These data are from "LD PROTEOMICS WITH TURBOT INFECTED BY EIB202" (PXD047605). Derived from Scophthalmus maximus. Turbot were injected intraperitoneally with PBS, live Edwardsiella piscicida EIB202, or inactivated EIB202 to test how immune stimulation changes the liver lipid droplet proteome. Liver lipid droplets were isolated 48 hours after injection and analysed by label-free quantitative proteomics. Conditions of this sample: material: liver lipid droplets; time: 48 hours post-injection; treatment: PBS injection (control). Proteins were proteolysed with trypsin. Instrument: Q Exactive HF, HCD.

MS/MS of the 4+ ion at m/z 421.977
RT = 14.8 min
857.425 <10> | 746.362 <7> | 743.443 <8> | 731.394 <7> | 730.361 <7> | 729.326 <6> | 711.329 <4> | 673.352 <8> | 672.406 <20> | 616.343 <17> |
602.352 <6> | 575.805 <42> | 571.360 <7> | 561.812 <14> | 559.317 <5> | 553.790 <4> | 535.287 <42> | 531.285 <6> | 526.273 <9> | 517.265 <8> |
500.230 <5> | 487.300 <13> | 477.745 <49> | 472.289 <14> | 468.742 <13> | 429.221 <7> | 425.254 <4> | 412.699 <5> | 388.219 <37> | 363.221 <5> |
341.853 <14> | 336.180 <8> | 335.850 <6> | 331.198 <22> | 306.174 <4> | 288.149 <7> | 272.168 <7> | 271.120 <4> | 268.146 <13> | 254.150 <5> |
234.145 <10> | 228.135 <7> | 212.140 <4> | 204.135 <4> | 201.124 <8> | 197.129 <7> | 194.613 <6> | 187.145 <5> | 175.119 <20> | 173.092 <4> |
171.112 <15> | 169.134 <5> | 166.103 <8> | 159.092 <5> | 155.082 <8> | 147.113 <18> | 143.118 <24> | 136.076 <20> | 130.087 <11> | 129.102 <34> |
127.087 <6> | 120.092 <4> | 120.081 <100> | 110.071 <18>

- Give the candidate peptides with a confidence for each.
  MRPDQTKPPVFGPSK
Estimated probability: 0.99

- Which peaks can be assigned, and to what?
  147.113 = y1, 234.145 = y2, 331.198 = y3, 166.103 = y3^2+, 388.219 = y4, 194.613 = y4^2+, 535.287 = y5, 268.146 = y5^2+, 288.149 = b2, 500.230 = b4, 729.326 = b6, 857.425 = b7, 429.221 = b7^2+, 477.745 = b8^2+, 526.273 = b9^2+, 575.805 = b10^2+, 129.102 = y1-H2O, 130.087 = y1-NH3, 616.343 = y6-H2O, 271.120 = b2-NH3, 711.329 = b6-H2O, 468.742 = b8-H2O^2+, 517.265 = b9-H2O^2+, 127.087 = internal-GP-CO, 155.082 = internal-GP, 169.134 = internal-PV-CO, 197.129 = internal-PV, 120.081 = F immonium

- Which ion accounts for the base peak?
  m/z 120.081 is due to F immonium, that is, the immonium ion of phenylalanine.